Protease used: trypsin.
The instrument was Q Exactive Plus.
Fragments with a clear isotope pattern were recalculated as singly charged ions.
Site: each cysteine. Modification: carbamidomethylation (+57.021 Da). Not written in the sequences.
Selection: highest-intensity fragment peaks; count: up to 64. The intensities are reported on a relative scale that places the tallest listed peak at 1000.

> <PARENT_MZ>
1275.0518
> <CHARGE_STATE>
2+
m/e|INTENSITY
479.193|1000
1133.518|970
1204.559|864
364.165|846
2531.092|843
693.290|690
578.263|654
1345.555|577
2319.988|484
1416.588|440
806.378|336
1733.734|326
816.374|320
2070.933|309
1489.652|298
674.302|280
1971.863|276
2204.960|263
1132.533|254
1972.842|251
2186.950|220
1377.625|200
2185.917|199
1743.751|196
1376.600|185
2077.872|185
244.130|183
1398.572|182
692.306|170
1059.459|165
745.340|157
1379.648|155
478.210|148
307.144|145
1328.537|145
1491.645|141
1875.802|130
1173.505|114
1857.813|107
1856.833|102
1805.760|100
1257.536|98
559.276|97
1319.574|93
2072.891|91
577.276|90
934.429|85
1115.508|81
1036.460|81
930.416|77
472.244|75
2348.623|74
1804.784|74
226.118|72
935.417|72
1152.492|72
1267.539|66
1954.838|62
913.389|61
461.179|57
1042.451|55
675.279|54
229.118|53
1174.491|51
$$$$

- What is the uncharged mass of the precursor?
  Computed: 2548.089 Da. Method: (m/z − 1.00728) × 2.

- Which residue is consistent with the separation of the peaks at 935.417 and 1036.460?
  Gap: 101.043 | Match: threonine (T) | Residue mass: 101.048

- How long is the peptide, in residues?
  Residue count: 24.

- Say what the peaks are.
  y2 +CK 307.144
y3 +G 364.165
y4 +N[+0.9840] 479.193
y5 +V 578.263
y6 +D 693.290
y7 +I 806.378
y8 +E 935.417
y9 +T 1036.460
y10 +P 1133.518
y11 +A 1204.559
y12 +D 1319.574
y13 +G 1376.600
y16 +NEN 1733.734
y17 +A 1804.784
y18 +A 1875.802
y20 +SD 2077.872
b2 +VE 229.118
b4 +DK 472.244
b5 +S 559.276
b6 +D 674.302
b7 +A 745.340
b8 +A 816.374
b9 +N 930.416
b10 +E 1059.459
b11 +N 1173.505
b13 +GD 1345.555
b14 +A 1416.588
b17 +PTE 1743.751
b18 +I 1856.833
b19 +D 1971.863
b20 +V 2070.933
b21 +N[+0.9840] 2185.917
y4-18 461.179
y6-18 675.279
y10-18 1115.508
y18-18 1857.813
y19-18 1972.842
y22-17(2+) 1152.492
b9-17 913.389
b10-17 1042.451
b13-17 1328.537
b14-18 1398.572
b19-17 1954.838
internal DK 244.130
b11 M+1 1174.491
y13 M+1 1377.625
y17 M+1 1805.760
b21 M+1 2186.950

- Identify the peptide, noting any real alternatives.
  VEDKSDAANENGDAPTEIDVN[+0.9840]GCK
Estimated probability: 0.98

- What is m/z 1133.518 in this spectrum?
  At m/z 1133.518: y10, corresponding to the last 10 residues (PTEIDVNGCK), charge 1+.

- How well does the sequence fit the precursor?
  Expected m/z 1275.0508; deviation +0.8 ppm.

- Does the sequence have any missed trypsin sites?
  1 altogether: after K4.